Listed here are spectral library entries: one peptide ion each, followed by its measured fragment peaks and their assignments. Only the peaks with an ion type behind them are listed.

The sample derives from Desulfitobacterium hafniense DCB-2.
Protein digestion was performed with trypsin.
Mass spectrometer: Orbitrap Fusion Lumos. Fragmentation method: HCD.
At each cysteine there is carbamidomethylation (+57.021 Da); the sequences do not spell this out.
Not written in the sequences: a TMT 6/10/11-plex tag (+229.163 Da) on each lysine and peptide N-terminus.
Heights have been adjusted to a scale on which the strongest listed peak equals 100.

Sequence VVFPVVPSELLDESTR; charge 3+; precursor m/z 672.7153
<peak mz="120.081" i="11"/> (imm(F))
<peak mz="157.097" i="8"/> (int. PS-CO)
<peak mz="158.093" i="4"/> (y(1)-NH3)
<peak mz="167.082" i="8"/> (int. PS-H2O)
<peak mz="169.134" i="5"/> (int. PV-CO)
<peak mz="175.119" i="14"/> (y(1))
<peak mz="185.092" i="7"/> (int. PS)
<peak mz="197.129" i="6"/> (int. PV)
<peak mz="217.082" i="5"/> (int. SE)
<peak mz="229.119" i="5"/> (int. LD)
<peak mz="230.171" i="22"/> (intact tag)
<peak mz="296.125" i="14"/> (int. PSE-H2O)
<peak mz="301.244" i="12"/> (a(1))
<peak mz="314.135" i="15"/> (int. PSE)
<peak mz="329.239" i="27"/> (b(1))
<peak mz="330.167" i="4"/> (int. SEL)
<peak mz="346.173" i="3"/> (y(3)-NH3)
<peak mz="363.200" i="10"/> (y(3))
<peak mz="400.313" i="4"/> (a(2))
<peak mz="427.220" i="7"/> (int. PSEL)
<peak mz="428.309" i="45"/> (b(2))
<peak mz="492.243" i="31"/> (y(4))
<peak mz="547.382" i="7"/> (a(3))
<peak mz="575.377" i="100"/> (b(3))
<peak mz="607.270" i="15"/> (y(5))
<peak mz="720.354" i="18"/> (y(6))
<peak mz="743.504" i="13"/> (a(5))
<peak mz="771.499" i="50"/> (b(5))
<peak mz="833.438" i="14"/> (y(7))
<peak mz="842.572" i="5"/> (a(6))
<peak mz="870.568" i="13"/> (b(6))
<peak mz="962.481" i="12"/> (y(8))
<peak mz="1049.513" i="25"/> (y(9))
<peak mz="1128.556" i="6"/> (y(10)-H2O)
<peak mz="1146.566" i="49"/> (y(10))
Reliability: 99%